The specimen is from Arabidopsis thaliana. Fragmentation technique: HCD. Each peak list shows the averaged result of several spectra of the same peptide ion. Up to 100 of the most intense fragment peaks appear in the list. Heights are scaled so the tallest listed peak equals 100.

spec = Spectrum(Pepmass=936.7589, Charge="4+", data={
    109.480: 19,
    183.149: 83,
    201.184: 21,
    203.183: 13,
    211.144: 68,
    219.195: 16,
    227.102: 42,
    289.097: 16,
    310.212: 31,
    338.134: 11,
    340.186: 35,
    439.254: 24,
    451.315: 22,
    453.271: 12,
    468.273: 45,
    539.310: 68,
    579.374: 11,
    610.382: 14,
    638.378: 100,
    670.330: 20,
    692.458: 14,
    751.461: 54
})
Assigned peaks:
  638.378 b3
  183.149 int(PI-CO)
  211.144 int(PI)
  539.310 b2
  751.461 b4
  468.273 b1
  227.102 int(EP)
  340.186 int(PEI)
  310.212 int(LVP)
  439.254 int(PIVE)
  451.315 y1
  289.097 int(C[Carbamidomethyl]Q)
  692.458 y3
  610.382 a3
  453.271 int(PEIL)
  579.374 y2
Candidate: [iTRAQ8plex]-YAVIC[Carbamidomethyl]QENGLVPIVEPEILVDGSHDIQK[iTRAQ8plex] [0.90]
PTMs: an iTRAQ 8-plex tag on the N-terminus, carbamidomethylation on C5 and an iTRAQ 8-plex tag on K28
Chemical formula: C153[13C]14H271N41[15N]2O51S
Matched intensity: 86%